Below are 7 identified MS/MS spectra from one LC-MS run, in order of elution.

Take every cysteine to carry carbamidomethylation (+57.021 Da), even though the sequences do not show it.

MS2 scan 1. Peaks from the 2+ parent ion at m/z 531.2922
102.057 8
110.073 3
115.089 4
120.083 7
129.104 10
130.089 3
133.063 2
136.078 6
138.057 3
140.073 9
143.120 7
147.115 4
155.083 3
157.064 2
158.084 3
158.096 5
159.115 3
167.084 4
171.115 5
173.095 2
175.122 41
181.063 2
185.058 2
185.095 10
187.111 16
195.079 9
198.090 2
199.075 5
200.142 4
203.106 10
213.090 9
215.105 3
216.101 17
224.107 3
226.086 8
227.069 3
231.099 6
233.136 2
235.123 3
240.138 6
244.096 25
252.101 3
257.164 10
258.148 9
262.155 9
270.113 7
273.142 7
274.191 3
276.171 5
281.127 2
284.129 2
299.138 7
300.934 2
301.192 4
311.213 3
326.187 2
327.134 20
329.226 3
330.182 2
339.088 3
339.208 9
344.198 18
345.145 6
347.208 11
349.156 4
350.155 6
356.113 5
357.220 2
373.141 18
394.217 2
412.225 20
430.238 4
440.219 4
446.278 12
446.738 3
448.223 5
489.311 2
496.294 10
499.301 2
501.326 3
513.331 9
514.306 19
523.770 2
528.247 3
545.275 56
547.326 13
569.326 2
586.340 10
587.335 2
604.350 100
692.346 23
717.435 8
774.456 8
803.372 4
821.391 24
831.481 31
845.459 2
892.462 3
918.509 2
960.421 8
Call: ETGGIGTVATR
Match confidence: near certain, 99%
Identified fragments: 102.06 = a1 | 158.10 = y1-NH3 | 175.12 = y1 | 198.09 = internal-TGG-H2O | 203.11 = a2 | 213.09 = b2-H2O | 216.10 = internal-TGG | 231.10 = b2 | 240.14 = internal-GTV-H2O | 258.15 = internal-GTV | 270.11 = b3-H2O | 276.17 = y2 | 327.13 = b4-H2O | 330.18 = y3-NH3 | 345.15 = b4 | 347.21 = y3 | 440.22 = b5-H2O | 446.28 = y4 | 547.33 = y5 | 586.34 = y6-H2O | 604.35 = y6 | 717.44 = y7 | 774.46 = y8 | 831.48 = y9

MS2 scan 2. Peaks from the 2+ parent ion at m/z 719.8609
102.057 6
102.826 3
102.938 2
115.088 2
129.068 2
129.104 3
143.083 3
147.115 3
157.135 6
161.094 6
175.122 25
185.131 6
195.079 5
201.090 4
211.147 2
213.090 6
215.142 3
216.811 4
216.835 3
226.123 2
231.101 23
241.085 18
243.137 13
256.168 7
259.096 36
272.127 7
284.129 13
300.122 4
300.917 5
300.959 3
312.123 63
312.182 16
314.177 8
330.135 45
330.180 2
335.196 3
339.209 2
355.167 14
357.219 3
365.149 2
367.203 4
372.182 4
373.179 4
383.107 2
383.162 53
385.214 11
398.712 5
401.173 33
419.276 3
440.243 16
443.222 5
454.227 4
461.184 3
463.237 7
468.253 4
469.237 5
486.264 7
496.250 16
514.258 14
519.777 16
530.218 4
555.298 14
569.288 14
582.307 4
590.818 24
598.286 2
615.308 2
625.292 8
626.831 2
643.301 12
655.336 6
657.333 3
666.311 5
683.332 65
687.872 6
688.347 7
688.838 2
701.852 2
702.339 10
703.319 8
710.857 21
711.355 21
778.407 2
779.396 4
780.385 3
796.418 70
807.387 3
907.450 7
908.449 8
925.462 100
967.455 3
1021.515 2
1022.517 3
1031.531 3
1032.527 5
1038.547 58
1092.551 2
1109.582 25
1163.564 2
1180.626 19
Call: EEAALEINEQHR
Match confidence: near certain, 99%
Identified fragments: 102.06 = a1 | 115.09 = internal-AA-CO | 143.08 = internal-AA | 157.14 = internal-AL-CO | 175.12 = y1 | 185.13 = internal-AL | 201.09 = internal-EA | 215.14 = internal-LE-CO | 231.10 = a2 | 241.09 = b2-H2O | 243.14 = internal-LE | 256.17 = internal-AAL | 259.10 = b2 | 272.13 = internal-EAA | 312.12 = b3-H2O | 312.18 = y2 | 314.18 = internal-ALE | 330.14 = b3 | 373.18 = a4 | 383.16 = b4-H2O | 385.21 = internal-EAAL | 398.71 = y6++ | 401.17 = b4 | 440.24 = y3 | 454.23 = y7-H2O++ | 463.24 = y7++ | 486.26 = a5 | 496.25 = b5-H2O | 514.26 = b5 | 519.78 = y8++ | 555.30 = y9++ | 569.29 = y4 | 582.31 = y10-NH3++ | 590.82 = y10++ | 615.31 = a6 | 625.29 = b6-H2O | 643.30 = b6 | 655.34 = y11++ | 666.31 = y5-NH3 | 683.33 = y5 | 710.86 = p-H2O++ | 711.36 = p-H2O++ isotope | 778.41 = y6-H2O | 779.40 = y6-NH3 | 796.42 = y6 | 907.45 = y7-H2O | 925.46 = y7 | 1021.52 = y8-NH3 | 1038.55 = y8 | 1092.55 = y9-NH3 | 1109.58 = y9 | 1180.63 = y10

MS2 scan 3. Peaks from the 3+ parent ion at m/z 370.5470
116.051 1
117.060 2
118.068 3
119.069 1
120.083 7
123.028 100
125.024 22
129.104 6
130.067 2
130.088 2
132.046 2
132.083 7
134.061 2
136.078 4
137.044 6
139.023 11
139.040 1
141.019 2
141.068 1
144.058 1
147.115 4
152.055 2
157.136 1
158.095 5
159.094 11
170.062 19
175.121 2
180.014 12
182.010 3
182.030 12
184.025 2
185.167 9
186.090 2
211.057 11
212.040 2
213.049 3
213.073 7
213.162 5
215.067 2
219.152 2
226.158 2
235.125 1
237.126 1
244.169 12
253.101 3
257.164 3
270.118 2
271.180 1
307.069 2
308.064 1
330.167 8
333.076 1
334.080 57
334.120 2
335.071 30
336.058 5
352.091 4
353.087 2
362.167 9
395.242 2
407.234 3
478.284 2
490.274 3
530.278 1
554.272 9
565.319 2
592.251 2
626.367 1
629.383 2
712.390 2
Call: NAIVFSPHPK
Match confidence: very likely, 90%
Identified fragments: 120.08 = immonium F | 129.10 = y1-H2O | 130.09 = y1-NH3 | 147.12 = y1 | 158.10 = a2 | 186.09 = b2 | 226.16 = y2-H2O | 244.17 = y2 | 271.18 = a3 | 478.28 = y4 | 565.32 = y5 | 712.39 = y6

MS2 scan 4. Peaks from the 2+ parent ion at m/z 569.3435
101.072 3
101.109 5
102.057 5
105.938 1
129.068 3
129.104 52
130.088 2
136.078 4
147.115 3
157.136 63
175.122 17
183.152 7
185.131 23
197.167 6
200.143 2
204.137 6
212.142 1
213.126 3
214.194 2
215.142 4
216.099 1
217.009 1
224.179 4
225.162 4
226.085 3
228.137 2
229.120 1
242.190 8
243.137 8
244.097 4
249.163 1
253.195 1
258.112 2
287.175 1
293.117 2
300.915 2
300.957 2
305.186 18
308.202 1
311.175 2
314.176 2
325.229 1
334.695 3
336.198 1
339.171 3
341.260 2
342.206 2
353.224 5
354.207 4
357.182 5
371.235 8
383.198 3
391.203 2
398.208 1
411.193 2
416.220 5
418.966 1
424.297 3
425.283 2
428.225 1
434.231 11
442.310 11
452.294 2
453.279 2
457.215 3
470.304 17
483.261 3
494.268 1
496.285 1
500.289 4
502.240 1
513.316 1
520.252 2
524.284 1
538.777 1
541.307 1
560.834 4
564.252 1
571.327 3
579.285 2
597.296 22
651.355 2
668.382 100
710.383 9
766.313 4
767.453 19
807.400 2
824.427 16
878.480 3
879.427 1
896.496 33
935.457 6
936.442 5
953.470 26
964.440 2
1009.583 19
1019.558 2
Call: KLEVPAPIDR
Match confidence: near certain, 99%
Identified fragments: 101.11 = a1 | 102.06 = immonium E | 175.12 = y1 | 214.19 = a2 | 224.18 = b2-H2O | 225.16 = b2-NH3 | 242.19 = b2 | 334.70 = y6++ | 342.21 = internal-LEV | 353.22 = b3-H2O | 354.21 = b3-NH3 | 371.24 = b3 | 442.31 = a4 | 452.29 = b4-H2O | 453.28 = b4-NH3 | 470.30 = b4 | 483.26 = y4-NH3 | 494.27 = internal-PAPID | 496.29 = y9-H2O++ | 500.29 = y4 | 560.83 = p-NH3++ | 571.33 = y5 | 651.36 = y6-NH3 | 668.38 = y6 | 767.45 = y7 | 878.48 = y8-H2O | 896.50 = y8 | 1009.58 = y9

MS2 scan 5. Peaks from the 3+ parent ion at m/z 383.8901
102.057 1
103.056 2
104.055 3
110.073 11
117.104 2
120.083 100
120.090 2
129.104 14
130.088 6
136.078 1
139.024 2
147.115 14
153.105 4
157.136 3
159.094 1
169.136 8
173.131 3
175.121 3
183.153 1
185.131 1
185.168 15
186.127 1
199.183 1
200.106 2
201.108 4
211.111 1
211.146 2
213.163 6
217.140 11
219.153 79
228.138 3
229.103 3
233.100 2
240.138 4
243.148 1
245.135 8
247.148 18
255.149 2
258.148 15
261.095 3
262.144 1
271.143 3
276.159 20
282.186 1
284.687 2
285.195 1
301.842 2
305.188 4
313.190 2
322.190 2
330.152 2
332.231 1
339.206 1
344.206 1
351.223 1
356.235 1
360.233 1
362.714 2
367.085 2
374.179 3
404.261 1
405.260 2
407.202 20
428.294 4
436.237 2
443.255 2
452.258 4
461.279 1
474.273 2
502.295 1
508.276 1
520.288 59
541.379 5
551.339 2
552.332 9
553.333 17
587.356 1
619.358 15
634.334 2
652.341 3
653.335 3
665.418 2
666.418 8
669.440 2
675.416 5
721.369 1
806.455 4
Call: VFPMTLEGKK
Match confidence: very likely, 95%
Identified fragments: 102.06 = immonium E | 104.06 = immonium M | 120.08 = immonium F | 129.10 = y1-H2O | 130.09 = y1-NH3 | 147.12 = y1 | 219.15 = a2 | 247.15 = b2 | 301.84 = y8+++ | 330.15 = internal-PMT | 332.23 = y3 | 344.21 = b3 | 443.26 = y8-H2O++ | 452.26 = y8++ | 461.28 = y4 | 675.42 = y6 | 806.46 = y7

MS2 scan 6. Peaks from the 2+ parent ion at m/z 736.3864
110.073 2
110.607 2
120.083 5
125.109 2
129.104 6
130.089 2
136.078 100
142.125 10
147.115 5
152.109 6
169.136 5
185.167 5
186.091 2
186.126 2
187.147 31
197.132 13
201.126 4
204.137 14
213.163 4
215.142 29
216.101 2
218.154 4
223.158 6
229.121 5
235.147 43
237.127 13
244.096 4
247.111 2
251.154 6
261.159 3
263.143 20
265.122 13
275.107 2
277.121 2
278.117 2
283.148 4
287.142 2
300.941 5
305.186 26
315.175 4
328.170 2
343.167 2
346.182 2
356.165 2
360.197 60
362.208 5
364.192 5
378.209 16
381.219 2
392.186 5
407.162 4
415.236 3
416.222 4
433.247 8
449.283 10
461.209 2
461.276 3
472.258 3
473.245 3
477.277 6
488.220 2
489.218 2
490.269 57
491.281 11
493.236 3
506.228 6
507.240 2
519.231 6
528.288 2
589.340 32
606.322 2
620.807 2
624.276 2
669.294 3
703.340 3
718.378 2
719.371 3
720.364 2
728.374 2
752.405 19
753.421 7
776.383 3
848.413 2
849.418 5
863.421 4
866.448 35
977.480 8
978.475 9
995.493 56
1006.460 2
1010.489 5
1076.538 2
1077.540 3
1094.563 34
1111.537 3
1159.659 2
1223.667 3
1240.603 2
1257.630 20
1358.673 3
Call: LTYVENYVGQTGK
Match confidence: near certain, 99%
Identified fragments: 129.10 = y1-H2O | 130.09 = y1-NH3 | 136.08 = immonium Y | 147.12 = y1 | 186.09 = internal-GQ | 186.13 = y2-H2O | 187.15 = a2 | 197.13 = b2-H2O | 201.13 = internal-VE-CO | 204.14 = y2 | 215.14 = b2 | 229.12 = internal-VE | 235.15 = internal-YV-CO | 237.13 = internal-TY-CO | 244.10 = internal-EN | 247.11 = internal-TY-H2O | 263.14 = internal-YV | 265.12 = internal-TY | 278.12 = internal-NY | 287.14 = internal-GQT | 305.19 = y3 | 343.17 = internal-VEN | 346.18 = internal-TYV-H2O | 360.20 = b3-H2O | 364.19 = internal-TYV | 378.21 = b3 | 392.19 = internal-YVE | 407.16 = internal-ENY | 415.24 = y4-H2O | 416.22 = y4-NH3 | 433.25 = y4 | 449.28 = a4 | 472.26 = y5-H2O | 473.25 = y5-NH3 | 477.28 = b4 | 490.27 = y5 | 493.24 = internal-TYVE | 506.23 = internal-YVEN | 589.34 = y6 | 606.32 = b5 | 620.81 = y11-NH3++ | 703.34 = b6-NH3 | 720.36 = b6 | 752.41 = y7 | 849.42 = y8-NH3 | 866.45 = y8 | 977.48 = y9-H2O | 978.48 = y9-NH3 | 995.49 = y9 | 1077.54 = y10-NH3 | 1094.56 = y10 | 1240.60 = y11-NH3 | 1257.63 = y11 | 1358.67 = y12
Further peaks fit a co-eluting peptide: GGTFTFSGESEQVK, 2+, precursor 737.35. Ions: 216.10 = b3 | 719.37 = y6 | 863.42 = y8 | 1010.49 = y9 | 1111.54 = y10

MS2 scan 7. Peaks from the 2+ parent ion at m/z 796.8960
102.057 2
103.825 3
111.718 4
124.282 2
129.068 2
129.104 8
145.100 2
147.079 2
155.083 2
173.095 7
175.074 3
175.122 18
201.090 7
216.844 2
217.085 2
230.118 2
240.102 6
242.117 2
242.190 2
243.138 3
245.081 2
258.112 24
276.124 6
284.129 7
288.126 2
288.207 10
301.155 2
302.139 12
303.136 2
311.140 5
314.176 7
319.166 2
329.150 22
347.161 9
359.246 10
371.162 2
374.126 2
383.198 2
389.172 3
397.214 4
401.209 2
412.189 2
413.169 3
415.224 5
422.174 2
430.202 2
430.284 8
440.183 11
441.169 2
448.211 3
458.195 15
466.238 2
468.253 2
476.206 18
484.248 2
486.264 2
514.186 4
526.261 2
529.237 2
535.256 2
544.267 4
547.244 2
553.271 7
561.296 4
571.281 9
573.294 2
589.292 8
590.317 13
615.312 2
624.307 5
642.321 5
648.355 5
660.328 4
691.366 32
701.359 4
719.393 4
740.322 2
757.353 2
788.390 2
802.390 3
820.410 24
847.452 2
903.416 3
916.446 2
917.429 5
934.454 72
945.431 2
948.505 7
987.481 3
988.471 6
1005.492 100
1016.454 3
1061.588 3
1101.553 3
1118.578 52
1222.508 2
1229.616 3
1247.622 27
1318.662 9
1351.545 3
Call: DEESAITQAPYNVR
Match confidence: very likely, 90%
Identified fragments: 102.06 = immonium E | 175.12 = y1 | 217.09 = a2 | 245.08 = b2 | 374.13 = b3 | 466.24 = y8-NH3++ | 514.19 = b5-H2O | 648.36 = y5 | 719.39 = y6 | 847.45 = y7 | 945.43 = b9 | 948.51 = y8 | 1061.59 = y9
Further peaks fit a co-eluting peptide: SSTAELANETCAAIR, 2+, precursor 797.39. Ions: 175.07 = b2 | 276.12 = b3 | 288.21 = y2 | 347.16 = b4 | 359.25 = y3 | 430.28 = y4 | 476.21 = b5 | 589.29 = b6 | 590.32 = y5 | 660.33 = b7 | 691.37 = y6 | 820.41 = y7 | 903.42 = b9 | 934.45 = y8 | 1005.49 = y9 | 1118.58 = y10 | 1247.62 = y11 | 1318.66 = y12

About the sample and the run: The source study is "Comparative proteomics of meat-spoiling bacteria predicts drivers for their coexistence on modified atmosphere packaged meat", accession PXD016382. Sample conditions: material: bacterial cells; medium: meat simulation medium; time: exponential growth phase. Proteolysis: trypsin. The spectra come from Q Exactive HF-X, and fragmentation was by HCD.